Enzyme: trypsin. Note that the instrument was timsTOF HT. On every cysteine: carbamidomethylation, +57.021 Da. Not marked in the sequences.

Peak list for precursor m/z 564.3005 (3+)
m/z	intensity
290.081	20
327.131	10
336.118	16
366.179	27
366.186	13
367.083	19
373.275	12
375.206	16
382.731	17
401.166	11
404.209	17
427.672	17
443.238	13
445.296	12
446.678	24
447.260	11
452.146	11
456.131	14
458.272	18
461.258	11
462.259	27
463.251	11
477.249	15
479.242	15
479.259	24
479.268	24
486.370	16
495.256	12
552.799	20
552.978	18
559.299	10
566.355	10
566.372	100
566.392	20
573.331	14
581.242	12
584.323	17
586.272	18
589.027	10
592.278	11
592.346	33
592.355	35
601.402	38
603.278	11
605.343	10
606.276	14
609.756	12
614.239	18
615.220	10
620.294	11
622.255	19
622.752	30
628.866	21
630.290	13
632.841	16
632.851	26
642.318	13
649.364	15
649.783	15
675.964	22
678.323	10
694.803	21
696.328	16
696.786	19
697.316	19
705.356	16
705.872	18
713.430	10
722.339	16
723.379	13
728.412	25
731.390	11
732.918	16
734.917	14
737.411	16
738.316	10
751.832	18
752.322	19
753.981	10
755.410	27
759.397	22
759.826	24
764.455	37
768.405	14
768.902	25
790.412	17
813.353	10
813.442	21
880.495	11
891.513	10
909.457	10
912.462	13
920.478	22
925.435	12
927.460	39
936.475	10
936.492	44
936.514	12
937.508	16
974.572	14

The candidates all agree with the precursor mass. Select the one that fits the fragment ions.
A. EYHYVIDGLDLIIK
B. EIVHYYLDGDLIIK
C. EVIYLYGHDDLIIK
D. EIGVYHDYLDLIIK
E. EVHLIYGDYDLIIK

E, namely EVHLIYGDYDLIIK. Number of matched b and y ions: 4 for A, 6 for B, 4 for C, 4 for D and 12 for E.

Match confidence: 0.99
Peak labels: 366.179 is b3; 373.275 is y3; 382.731 is y6++; 461.258 is b4-H2O; 479.259 is b4; 486.370 is y4; 592.346 is b5; 601.402 is y5; 603.278 is b10++; 723.379 is y12-NH3++; 737.411 is b6-H2O; 755.410 is b6; 764.455 is y6; 909.457 is b8-H2O; 927.460 is b8; 936.514 is y8